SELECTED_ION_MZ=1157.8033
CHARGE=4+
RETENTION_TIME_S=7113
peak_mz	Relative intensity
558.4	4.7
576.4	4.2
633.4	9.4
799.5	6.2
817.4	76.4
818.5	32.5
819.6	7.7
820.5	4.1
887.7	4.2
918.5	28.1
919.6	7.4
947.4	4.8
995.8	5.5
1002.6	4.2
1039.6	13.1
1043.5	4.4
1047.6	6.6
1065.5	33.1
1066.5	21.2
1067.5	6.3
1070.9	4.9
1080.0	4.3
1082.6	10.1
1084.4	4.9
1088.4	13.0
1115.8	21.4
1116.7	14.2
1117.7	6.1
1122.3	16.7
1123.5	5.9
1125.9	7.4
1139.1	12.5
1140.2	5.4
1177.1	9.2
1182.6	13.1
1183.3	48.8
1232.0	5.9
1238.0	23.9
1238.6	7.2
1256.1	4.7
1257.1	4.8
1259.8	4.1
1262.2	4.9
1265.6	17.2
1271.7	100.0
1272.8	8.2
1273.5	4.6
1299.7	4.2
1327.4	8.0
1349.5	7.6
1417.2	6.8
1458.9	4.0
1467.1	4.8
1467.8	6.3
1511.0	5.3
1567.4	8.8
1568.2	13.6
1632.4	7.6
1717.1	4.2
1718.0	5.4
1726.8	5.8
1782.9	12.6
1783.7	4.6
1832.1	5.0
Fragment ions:
m/z 633.4: y3
m/z 817.4: y5
m/z 918.5: y6
m/z 1065.5: y7
m/z 1265.6: y9
m/z 1271.7: y20 2+
m/z 576.4: b3
m/z 1002.6: b7
m/z 1115.8: b8
m/z 1467.1: b25 2+
m/z 1567.4: b27 2+
m/z 799.5: y5-H2O
m/z 1047.6: y7-H2O
m/z 818.5: y5 isotope
m/z 919.6: y6 isotope
m/z 1066.5: y7 isotope
m/z 1116.7: b8 isotope
Top candidate: [+229.1629]-QAFTPIDLPC[+57.0215]GSADESPAGDREC[+57.0215]QTSLETSIFTPSPC[+57.0215]K[+229.1629], good, 90%
PTMs: a TMT 6/10/11-plex tag on the N-terminus, carbamidomethylation on C10, carbamidomethylation on C23, carbamidomethylation on C37 and a TMT 6/10/11-plex tag on K38
Molecular formula: C191[13C]8H313N49[15N]2O69S3
Theoretical neutral mass: 4627.1922 Da
Error: -1.8 ppm
Matched intensity: 51%
Measured neutral mass: 4627.184 Da

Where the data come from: The sample originates from Homo sapiens. Digest: trypsin. The instrument was Orbitrap Fusion Lumos, and the fragmentation method was CID. Low-resolution MS/MS; allow 0.5 m/z on fragment masses.